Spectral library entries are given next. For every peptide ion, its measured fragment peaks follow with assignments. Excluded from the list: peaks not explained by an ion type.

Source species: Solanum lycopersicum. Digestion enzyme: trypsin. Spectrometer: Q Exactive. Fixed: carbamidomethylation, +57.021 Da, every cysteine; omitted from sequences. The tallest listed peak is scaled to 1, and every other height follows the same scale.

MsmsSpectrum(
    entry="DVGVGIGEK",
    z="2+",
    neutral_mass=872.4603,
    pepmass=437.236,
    mz_array=[187.108,659.373,129.102,503.283,333.177,215.102,147.113,602.351,272.125,130.087,214.119,143.118,244.129,187.072,258.145,157.097,446.261,485.273,228.134,584.340,171.112,315.167,276.155,159.077,327.204,254.115],
    intensity_array=[1.00,0.42,0.28,0.22,0.19,0.14,0.14,0.10,0.10,0.08,0.07,0.06,0.05,0.04,0.04,0.04,0.04,0.04,0.04,0.04,0.03,0.02,0.01,0.01,0.01,0.01],
    assignment=["a2+","y7+","y1-H2O+","y5+","y3+","b2+","y1+","y6+","b3+","y1-NH3+","internal GVG","internal GI-CO","a3+","internal GE","y2-H2O+","internal VG","y4+","y5-H2O+","internal GIG","y6-H2O+","internal GI","y3-H2O+","y2+","internal GE-CO","internal GVGI","b3-H2O+"]
)
Probability correct: 0.99

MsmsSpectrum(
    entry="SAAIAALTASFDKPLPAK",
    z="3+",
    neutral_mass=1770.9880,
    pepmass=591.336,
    mz_array=[159.077,131.082,230.114,315.202,157.134,1174.647,1002.558,185.128,256.166,1073.600,525.341,147.113,129.103,120.081,715.910,587.828,653.436,327.204,715.406,915.530,218.150,268.166,679.891,768.460,215.140,143.082,115.087,1287.736,501.788,130.086,211.144,169.096,197.130,286.176,141.102,644.366,357.213,212.102,201.124],
    intensity_array=[1.00,0.81,0.79,0.54,0.46,0.39,0.39,0.35,0.35,0.32,0.27,0.26,0.23,0.20,0.19,0.18,0.17,0.15,0.15,0.13,0.13,0.12,0.07,0.06,0.06,0.06,0.06,0.05,0.05,0.05,0.05,0.05,0.05,0.04,0.04,0.04,0.04,0.04,0.03],
    assignment=["b2+","a2+","b3+","y3+","internal AI-CO","y11+","y9+","internal AI","internal AAI","y10+","y5+","y1+","y1-H2O+","F immonium","y14++ iso1","y11++","y6+","internal AAIA","y14++","y8+","y2+","internal ALT-H2O","y13++","y7+","internal LT","internal AA","internal AA-CO","y12+","y9++","y1-NH3+","internal PL","internal PA","internal LT-H2O","internal ALT","internal PA-CO","y12++","internal AALT","b3-H2O+","y2-NH3+"]
)
Probability correct: 0.99